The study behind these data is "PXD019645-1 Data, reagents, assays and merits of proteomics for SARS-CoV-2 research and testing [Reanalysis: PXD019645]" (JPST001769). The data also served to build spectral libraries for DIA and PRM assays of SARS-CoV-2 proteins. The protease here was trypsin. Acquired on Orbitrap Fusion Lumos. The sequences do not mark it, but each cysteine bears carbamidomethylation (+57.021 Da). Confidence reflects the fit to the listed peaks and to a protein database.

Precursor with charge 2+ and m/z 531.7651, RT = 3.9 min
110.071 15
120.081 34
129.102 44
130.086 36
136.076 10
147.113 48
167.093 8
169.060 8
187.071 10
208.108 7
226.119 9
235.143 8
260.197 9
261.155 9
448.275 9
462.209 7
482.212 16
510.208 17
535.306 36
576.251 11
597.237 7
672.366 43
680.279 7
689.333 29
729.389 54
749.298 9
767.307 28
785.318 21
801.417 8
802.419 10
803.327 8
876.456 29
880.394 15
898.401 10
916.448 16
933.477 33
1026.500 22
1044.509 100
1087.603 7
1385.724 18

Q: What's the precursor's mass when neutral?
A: Take the m/z, subtract 1.00728, multiply what remains by 2, and you get 1061.516 Da.

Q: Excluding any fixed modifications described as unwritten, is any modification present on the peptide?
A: No, there is none to report.

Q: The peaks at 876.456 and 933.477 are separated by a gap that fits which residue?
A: The peaks are 57.021 apart, matching glycine (G) with residue mass 57.021.

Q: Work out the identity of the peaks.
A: 147.113: y1+, 260.197: y2+, 448.275: y4+, 535.306: y5+, 672.366: y6+, 729.389: y7+, 876.456: y8+, 933.477: y9+, 187.071: b2+, 803.327: b8+, 129.102: y1-H2O+, 130.086: y1-NH3+, 916.448: y9-NH3+, 169.060: b2-H2O+, 510.208: b5-H2O+, 597.237: b6-H2O+, 785.318: b8-H2O+, 898.401: b9-H2O+, 110.071: imm. H, 120.081: imm. F

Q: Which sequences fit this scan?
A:
1) EGFGHSTSLK - 99%

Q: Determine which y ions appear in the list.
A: y1, y2, y4, y5, y6, y7, y8 and y9.

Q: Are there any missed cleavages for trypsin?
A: No missed sites.